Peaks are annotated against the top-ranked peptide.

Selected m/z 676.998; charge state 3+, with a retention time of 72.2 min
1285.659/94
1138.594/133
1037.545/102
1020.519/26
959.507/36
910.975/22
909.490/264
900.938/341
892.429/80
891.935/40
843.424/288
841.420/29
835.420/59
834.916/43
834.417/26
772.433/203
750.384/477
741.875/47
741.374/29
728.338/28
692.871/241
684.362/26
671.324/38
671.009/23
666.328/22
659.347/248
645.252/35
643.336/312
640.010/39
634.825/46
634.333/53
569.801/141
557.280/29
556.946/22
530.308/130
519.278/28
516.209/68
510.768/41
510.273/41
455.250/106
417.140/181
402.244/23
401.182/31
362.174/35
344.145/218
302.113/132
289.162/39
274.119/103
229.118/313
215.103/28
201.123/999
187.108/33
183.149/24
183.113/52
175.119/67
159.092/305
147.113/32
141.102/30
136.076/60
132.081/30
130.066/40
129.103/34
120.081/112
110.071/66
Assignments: a2 at 201.123, y13^2 at 750.384, y15^2 at 900.938, b2 at 229.118, y11^2 at 643.336, W immonium at 159.092, y14^2 at 843.424, y8 at 909.490, y6 at 659.347, y12^2 at 692.871, b3 at 344.145, y7 at 772.433, internal DWD at 417.140, y10^2 at 569.801, y10 at 1138.594, internal DW at 302.113, y5 at 530.308, F immonium at 120.081, y8^2 at 455.250, internal DW-CO at 274.119, y9 at 1037.545, y11 at 1285.659, y15-NH3^2 at 892.429, internal DWDV at 516.209, y1 at 175.119, H immonium at 110.071, y14-NH3^2+i at 835.420, y11-H2O^2 at 634.333, y13-NH3^2 at 741.875, y11-NH3^2 at 634.825, y14-NH3^2 at 834.916, y9-NH3^2 at 510.768, y9-H2O^2 at 510.273, y15-H2O^2 at 891.935, y2 at 289.162, precursor-NH3^3 at 671.324, b5 at 645.252, internal DVF at 362.174, internal DV-CO at 187.108, internal WDV at 401.182, y13-H2O^2 at 741.374, y9^2 at 519.278, internal DV at 215.103, y9-NH3 at 1020.519, y14-H2O^2 at 834.417, y12-NH3^2 at 684.362, y3 at 402.244
Proposed sequence: DLDWDVFTQHIEGAINR
Reliability: 0.99
Elemental formula: C90H133N25O29
Calculated mass: 2027.9701 Da
Intensity explained: 92%
Specificity: one end was not made by the enzyme
Residues whose order the peaks leave open: D1-L2, G13-A14

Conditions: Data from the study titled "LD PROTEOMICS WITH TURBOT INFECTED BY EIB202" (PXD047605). Organism(s): Scophthalmus maximus. Liver homogenised in sucrose buffer, lipid droplets purified by ultracentrifugation and washing, proteins extracted; 4D label-free LC-MS/MS on Q Exactive HF. Peptides were produced with trypsin as the protease. Acquisition details: instrument Q Exactive HF, fragmentation HCD.